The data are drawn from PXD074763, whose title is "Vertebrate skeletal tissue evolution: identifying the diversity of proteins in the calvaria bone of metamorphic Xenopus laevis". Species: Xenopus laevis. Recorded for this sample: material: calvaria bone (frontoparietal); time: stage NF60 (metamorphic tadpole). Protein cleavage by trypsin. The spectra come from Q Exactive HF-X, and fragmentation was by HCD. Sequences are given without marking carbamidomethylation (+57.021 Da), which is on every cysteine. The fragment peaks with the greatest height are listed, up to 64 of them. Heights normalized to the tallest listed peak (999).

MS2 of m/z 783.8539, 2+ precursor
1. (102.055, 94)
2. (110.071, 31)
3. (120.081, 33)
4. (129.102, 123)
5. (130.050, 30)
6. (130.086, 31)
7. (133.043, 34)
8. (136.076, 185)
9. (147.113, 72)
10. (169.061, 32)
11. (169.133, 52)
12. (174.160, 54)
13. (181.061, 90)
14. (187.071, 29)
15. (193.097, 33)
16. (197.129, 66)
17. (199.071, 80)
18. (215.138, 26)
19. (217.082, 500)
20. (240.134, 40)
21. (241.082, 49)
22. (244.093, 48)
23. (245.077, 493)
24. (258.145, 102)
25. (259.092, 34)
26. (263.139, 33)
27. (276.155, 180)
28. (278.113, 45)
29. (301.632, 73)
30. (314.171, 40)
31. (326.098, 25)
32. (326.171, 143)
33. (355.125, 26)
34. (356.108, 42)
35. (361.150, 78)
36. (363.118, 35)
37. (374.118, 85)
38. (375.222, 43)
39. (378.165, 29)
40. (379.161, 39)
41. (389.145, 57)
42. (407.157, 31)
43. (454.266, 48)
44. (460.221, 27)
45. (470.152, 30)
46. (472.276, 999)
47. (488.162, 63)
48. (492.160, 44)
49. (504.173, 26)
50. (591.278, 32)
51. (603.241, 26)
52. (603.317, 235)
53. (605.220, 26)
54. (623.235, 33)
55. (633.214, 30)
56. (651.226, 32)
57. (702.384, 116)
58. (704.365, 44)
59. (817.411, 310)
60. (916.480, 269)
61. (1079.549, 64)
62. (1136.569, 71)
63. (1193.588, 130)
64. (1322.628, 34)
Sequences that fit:
  DEEGGYVDVMPVEK [almost certain]
Elemental formula: C67H103N15O26S
Error: +0.8 ppm
Share of listed intensity explained: 83%
Bond coverage: 12 of 13
Protein: LCCL domain-containing protein (XELAEV_18022646mg, A0A974D3H8)
Organism: Xenopus laevis
Peak labels:
1. (102.055, 94) imm. E
2. (110.071, 31) ?
3. (120.081, 33) ?
4. (129.102, 123) y1-H2O
5. (130.050, 30) ?
6. (130.086, 31) y1-NH3
7. (133.043, 34) ?
8. (136.076, 185) imm. Y
9. (147.113, 72) y1
10. (169.061, 32) int. EG-H2O
11. (169.133, 52) int. PV-CO
12. (174.160, 54) ?
13. (181.061, 90) ?
14. (187.071, 29) int. EG
15. (193.097, 33) ?
16. (197.129, 66) int. PV
17. (199.071, 80) ?
18. (215.138, 26) ?
19. (217.082, 500) a2
20. (240.134, 40) ?
21. (241.082, 49) int. EE-H2O
22. (244.093, 48) int. EGG
23. (245.077, 493) b2
24. (258.145, 102) y2-H2O
25. (259.092, 34) int. EE
26. (263.139, 33) int. YV
27. (276.155, 180) y2
28. (278.113, 45) int. GGY
29. (301.632, 73) ?
30. (314.171, 40) int. VDV
31. (326.098, 25) ?
32. (326.171, 143) int. PVE
33. (355.125, 26) ?
34. (356.108, 42) b3-H2O
35. (361.150, 78) ?
36. (363.118, 35) ?
37. (374.118, 85) b3
38. (375.222, 43) y3
39. (378.165, 29) int. YVD
40. (379.161, 39) ?
41. (389.145, 57) ?
42. (407.157, 31) int. EGGY
43. (454.266, 48) y4-H2O
44. (460.221, 27) ?
45. (470.152, 30) b5-H2O
46. (472.276, 999) y4
47. (488.162, 63) b5
48. (492.160, 44) ?
49. (504.173, 26) ?
50. (591.278, 32) ?
51. (603.241, 26) ?
52. (603.317, 235) y5
53. (605.220, 26) ?
54. (623.235, 33) ?
55. (633.214, 30) b6-H2O
56. (651.226, 32) b6
57. (702.384, 116) y6
58. (704.365, 44) ?
59. (817.411, 310) y7
60. (916.480, 269) y8
61. (1079.549, 64) y9
62. (1136.569, 71) y10
63. (1193.588, 130) y11
64. (1322.628, 34) y12